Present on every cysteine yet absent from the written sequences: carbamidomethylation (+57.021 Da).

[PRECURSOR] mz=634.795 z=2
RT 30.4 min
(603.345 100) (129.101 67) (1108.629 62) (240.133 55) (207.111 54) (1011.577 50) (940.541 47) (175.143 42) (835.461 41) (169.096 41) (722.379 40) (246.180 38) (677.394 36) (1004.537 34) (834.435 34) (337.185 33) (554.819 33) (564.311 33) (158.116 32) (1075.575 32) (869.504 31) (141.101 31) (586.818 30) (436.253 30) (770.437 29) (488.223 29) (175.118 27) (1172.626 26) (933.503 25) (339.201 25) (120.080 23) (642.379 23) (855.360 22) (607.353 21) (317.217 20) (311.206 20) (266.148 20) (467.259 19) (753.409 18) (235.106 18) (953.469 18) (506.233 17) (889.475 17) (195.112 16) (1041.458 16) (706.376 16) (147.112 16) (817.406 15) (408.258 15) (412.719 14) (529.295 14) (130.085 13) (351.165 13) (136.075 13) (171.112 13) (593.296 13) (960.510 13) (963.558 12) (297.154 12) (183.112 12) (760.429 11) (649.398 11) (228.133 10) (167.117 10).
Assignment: INSVFSDW[+15.9949]ER, 0.40
Assigned peaks:
120.080	imm(F)
175.118	y1+
228.133	b2+
297.154	b3-H2O+
488.223	y3-H2O+
506.233	y3+
855.360	y6+
1041.458	y8+

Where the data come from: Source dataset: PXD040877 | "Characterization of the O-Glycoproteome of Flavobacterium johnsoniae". Species sampled: Flavobacterium johnsoniae UW101. Conditions of this sample: strain: UW101; material: soluble fraction; extract: SDS-PAGE gel bands, trypsin digest. Protease: trypsin. The measurements were made on Orbitrap Fusion Lumos.